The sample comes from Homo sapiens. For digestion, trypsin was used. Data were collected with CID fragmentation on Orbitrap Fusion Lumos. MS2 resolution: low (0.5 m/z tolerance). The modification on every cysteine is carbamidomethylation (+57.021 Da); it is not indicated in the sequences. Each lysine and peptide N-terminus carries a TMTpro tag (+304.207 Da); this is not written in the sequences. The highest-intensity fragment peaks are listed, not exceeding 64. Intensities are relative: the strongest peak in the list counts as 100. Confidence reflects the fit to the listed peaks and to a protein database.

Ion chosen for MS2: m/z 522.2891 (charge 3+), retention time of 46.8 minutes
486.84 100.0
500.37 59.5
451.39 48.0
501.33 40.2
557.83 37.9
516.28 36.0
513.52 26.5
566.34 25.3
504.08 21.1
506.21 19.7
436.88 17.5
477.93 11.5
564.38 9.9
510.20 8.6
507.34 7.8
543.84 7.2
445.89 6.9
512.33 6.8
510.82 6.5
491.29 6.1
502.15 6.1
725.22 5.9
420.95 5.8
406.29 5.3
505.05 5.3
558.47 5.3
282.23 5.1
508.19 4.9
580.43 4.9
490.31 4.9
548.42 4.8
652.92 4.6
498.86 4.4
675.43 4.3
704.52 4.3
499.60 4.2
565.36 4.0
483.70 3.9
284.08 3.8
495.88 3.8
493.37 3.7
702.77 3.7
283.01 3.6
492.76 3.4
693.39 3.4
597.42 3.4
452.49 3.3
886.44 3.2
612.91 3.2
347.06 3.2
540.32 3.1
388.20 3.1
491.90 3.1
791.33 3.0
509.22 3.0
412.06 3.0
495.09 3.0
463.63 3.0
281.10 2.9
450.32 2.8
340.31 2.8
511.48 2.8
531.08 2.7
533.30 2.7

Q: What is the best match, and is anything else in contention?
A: EYQM(+15.99)ELK (prob. 99%)

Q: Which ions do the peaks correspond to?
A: 406.29 is a1; 436.88 is b4++; 451.39 is y1; 452.49 is y1 isotope; 516.28 is precursor-H2O+++; 557.83 is b6++; 564.38 is y2; 565.36 is y2 isotope; 566.34 is y6++; 597.42 is b2; 693.39 is y3

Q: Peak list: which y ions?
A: y1, y2, y3 and y6.

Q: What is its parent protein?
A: DNA repair protein RAD50 (RAD50, Q92878), residues 205 to 211.

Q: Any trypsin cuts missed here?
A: There are none.